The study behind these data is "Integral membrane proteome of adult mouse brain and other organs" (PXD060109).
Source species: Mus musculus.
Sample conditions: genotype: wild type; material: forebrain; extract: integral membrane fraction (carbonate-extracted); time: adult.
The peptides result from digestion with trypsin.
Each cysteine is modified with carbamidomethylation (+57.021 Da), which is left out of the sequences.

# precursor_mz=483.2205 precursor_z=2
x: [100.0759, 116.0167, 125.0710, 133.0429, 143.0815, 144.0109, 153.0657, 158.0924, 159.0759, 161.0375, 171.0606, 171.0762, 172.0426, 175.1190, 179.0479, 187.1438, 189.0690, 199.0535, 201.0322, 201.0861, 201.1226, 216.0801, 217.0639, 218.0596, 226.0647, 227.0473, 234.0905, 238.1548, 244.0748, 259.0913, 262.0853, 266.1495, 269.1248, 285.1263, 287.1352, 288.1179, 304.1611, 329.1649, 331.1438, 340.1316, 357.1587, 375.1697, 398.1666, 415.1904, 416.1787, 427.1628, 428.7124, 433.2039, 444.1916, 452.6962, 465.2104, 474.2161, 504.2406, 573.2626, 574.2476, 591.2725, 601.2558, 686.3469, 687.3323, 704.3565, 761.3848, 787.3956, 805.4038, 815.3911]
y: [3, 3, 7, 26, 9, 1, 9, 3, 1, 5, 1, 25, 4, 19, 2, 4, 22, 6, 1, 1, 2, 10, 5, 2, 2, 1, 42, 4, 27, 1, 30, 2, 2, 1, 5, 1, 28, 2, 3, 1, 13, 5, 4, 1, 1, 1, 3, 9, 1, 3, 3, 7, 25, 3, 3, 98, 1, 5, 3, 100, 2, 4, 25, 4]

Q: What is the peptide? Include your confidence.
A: CTLSAEER - 0.99

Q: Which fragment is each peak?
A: 133.0429 a1; 158.0924 y1-NH3; 159.0759 int(SA); 175.1190 y1; 201.0861 int(AE); 201.1226 int(LS); 234.0905 a2; 244.0748 b2-H2O; 259.0913 int(EE); 262.0853 b2; 287.1352 y2-NH3; 288.1179 int(SAE); 304.1611 y2; 357.1587 b3-H2O; 375.1697 b3; 415.1904 y3-H2O; 416.1787 y3-NH3; 433.2039 y3; 444.1916 b4-H2O; 474.2161 precursor-H2O²⁺; 504.2406 y4; 573.2626 y5-H2O; 574.2476 y5-NH3; 591.2725 y5; 686.3469 y6-H2O; 687.3323 y6-NH3; 704.3565 y6; 787.3956 y7-H2O; 805.4038 y7

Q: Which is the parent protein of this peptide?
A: Guanine nucleotide-binding protein G(o) subunit alpha (Gnao1, P18872), residues 3 to 10.

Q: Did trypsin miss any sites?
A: No missed cleavages.

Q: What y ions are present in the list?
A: y1, y2, y3, y4, y5, y6 and y7.